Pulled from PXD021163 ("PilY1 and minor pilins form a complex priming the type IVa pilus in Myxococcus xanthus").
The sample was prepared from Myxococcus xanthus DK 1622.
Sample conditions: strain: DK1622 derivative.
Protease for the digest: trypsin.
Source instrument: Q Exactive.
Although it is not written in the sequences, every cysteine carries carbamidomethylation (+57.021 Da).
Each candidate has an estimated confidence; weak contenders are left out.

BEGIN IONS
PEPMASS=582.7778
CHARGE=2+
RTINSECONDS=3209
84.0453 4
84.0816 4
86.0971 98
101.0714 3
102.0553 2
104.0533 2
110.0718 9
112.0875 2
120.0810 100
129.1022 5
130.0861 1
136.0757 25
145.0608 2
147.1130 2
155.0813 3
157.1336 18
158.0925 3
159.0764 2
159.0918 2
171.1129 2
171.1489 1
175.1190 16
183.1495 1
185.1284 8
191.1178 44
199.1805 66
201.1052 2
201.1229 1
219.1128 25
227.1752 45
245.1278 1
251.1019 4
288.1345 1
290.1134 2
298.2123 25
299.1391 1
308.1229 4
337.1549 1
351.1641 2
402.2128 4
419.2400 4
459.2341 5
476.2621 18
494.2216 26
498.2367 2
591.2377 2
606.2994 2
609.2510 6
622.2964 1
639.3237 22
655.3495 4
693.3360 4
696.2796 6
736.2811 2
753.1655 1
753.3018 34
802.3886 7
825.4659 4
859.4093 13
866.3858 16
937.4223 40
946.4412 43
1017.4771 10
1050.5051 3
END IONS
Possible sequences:
* FASGYYGPFR (99%)
Chemical formula: C57H73N13O14
Precursor error: +0.9 ppm
Intensity explained: 44%
Bond coverage: 8 of 9
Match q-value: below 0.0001
Protein: Delta-aminolevulinic acid dehydratase (hemB, Q1D4Z5)
Order not fixed by the main ion series: P8-F9
Peak assignments:
112.0875 → imm. R-NH3
120.0810 → imm. F
136.0757 → imm. Y
145.0608 → internal-SG
155.0813 → internal-GP
158.0925 → y1-NH3
159.0764 → internal-AS
175.1190 → y1
191.1178 → a2
201.1052 → b2-H2O
219.1128 → b2
245.1278 → internal-PF
288.1345 → b3-H2O
290.1134 → internal-SGY-H2O
308.1229 → internal-SGY
402.2128 → y3-NH3
419.2400 → y3
459.2341 → y4-NH3
476.2621 → y4
622.2964 → y5-NH3
639.3237 → y5
802.3886 → y6
859.4093 → y7
946.4412 → y8
1017.4771 → y9
Probably mixed in: IIAIGSDGMMR [z=2] - b2 227.1752, b3 298.2123, y4 494.2216, y5 609.2510, y6 696.2796, y7 753.3018, y8 866.3858, y9 937.4223, y10 1050.5051